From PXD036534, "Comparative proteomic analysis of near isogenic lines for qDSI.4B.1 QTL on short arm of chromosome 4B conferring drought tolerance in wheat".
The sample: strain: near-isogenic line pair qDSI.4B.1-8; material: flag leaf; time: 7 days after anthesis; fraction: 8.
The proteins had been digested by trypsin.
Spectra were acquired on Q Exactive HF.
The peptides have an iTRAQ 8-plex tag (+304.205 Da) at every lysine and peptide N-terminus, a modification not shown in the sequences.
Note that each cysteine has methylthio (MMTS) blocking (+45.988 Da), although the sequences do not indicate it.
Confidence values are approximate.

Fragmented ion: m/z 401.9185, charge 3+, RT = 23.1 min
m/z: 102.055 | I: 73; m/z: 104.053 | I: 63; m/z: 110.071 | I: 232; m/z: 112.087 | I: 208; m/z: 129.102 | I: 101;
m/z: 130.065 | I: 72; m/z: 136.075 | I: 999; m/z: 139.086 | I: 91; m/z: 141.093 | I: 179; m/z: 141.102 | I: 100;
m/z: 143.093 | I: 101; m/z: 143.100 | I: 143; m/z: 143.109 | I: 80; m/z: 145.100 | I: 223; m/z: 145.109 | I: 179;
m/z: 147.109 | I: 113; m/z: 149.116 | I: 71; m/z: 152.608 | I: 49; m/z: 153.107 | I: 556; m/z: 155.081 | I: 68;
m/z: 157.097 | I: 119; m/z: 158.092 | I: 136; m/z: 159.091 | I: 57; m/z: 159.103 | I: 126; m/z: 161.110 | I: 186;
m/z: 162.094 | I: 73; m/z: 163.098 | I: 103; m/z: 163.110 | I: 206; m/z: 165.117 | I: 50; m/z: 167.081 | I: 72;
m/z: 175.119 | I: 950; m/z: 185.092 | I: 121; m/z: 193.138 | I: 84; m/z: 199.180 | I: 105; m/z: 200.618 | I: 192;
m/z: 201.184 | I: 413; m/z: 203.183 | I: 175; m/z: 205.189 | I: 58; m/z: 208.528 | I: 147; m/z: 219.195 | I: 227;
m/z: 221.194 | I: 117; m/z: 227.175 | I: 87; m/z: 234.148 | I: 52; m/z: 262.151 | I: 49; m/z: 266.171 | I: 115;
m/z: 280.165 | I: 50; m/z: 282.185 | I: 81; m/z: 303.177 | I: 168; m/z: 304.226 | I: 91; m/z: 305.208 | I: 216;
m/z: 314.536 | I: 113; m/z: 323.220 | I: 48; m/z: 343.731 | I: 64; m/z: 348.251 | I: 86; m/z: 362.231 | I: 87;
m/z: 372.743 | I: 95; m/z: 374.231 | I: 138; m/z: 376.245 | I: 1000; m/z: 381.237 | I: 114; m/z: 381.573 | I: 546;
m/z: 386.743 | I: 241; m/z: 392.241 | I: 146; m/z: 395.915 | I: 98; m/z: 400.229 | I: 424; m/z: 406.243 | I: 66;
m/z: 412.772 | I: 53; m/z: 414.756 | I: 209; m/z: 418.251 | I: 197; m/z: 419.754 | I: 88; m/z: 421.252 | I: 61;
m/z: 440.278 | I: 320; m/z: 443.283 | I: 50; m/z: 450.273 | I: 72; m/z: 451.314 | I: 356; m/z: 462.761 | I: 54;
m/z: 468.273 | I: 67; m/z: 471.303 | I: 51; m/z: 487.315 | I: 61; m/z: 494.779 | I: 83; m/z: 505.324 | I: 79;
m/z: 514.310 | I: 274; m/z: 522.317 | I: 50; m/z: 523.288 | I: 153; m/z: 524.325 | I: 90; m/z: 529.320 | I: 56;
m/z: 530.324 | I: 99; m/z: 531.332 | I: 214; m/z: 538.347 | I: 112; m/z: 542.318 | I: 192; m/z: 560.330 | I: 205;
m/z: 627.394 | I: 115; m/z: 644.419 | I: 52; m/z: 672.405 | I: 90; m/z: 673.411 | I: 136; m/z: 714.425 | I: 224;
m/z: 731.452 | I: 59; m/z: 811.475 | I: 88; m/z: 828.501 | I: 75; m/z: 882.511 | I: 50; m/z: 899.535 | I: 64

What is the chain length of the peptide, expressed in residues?
8 residues in total.

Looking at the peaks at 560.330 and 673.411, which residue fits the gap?
The interval measures 113.081 and matches leucine or isoleucine (L/I), residue mass 113.084.

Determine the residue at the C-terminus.
That is arginine (R).

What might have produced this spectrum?
APSIISRR [near certain, 99%]

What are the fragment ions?
376.245 is b1 | 175.119 is y1 | 514.310 is y4-NH3 | 714.425 is y6-NH3 | 531.332 is y4 | 414.756 is y7++ | 112.087 is R-NH3 immonium | 560.330 is b3 | 418.251 is y3 | 542.318 is b3-H2O | 158.092 is y1-NH3 | 673.411 is b4 | 266.171 is y4++ | 627.394 is y5-NH3 | 395.915 is p-H2O+++ | 811.475 is y7-NH3 | 348.251 is a1 | 828.501 is y7 | 406.243 is y7-NH3++ | 731.452 is y6 | 644.419 is y5

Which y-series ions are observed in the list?
y1, y3, y4, y5, y6 and y7.